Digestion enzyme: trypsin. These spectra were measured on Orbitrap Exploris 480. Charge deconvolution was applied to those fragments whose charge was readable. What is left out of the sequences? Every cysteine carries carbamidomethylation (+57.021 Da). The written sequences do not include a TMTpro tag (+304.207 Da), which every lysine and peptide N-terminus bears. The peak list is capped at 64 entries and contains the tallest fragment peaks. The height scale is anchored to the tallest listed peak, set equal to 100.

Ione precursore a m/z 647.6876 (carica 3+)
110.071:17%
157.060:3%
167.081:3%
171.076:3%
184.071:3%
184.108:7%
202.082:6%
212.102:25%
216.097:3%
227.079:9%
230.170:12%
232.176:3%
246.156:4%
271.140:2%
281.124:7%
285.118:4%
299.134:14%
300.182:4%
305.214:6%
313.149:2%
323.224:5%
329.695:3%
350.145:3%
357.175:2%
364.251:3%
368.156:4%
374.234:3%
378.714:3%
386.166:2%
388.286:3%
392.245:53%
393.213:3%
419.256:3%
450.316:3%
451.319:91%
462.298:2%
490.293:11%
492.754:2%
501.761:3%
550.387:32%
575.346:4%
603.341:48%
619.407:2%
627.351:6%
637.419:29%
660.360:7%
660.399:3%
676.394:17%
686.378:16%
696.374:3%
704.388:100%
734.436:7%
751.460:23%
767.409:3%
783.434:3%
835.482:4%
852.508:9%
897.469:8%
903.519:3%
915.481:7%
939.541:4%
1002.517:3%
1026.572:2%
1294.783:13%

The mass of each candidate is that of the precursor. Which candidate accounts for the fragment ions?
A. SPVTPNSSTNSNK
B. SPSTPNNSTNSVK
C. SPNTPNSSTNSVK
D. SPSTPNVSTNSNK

C - SPNTPNSSTNSVK. Tally of matched b and y ions: 2 for A, 8 for B, 12 for C and 2 for D.

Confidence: confident
Interpreted peaks: 704.388 is b4; 451.319 is y1; 392.245 is b1; 603.341 is b3; 550.387 is y2; 637.419 is y3; 212.102 is PN internal; 751.460 is y4; 676.394 is a4; 686.378 is b4-H2O; 299.134 is PNS internal; 852.508 is y5; 897.469 is b6-H2O; 915.481 is b6; 184.108 is PN-CO internal; 281.124 is PNS-H2O internal; 734.436 is y4-NH3; 202.082 is NS internal; 305.214 is intact tag; 835.482 is y5-NH3; 939.541 is y6; 575.346 is a3; 783.434 is b5-H2O; 364.251 is a1; 1002.517 is b7; 184.071 is NS-H2O internal; 216.097 is NT internal; 1026.572 is y7; 619.407 is y3-H2O; 313.149 is PNT internal; 386.166 is PNSS internal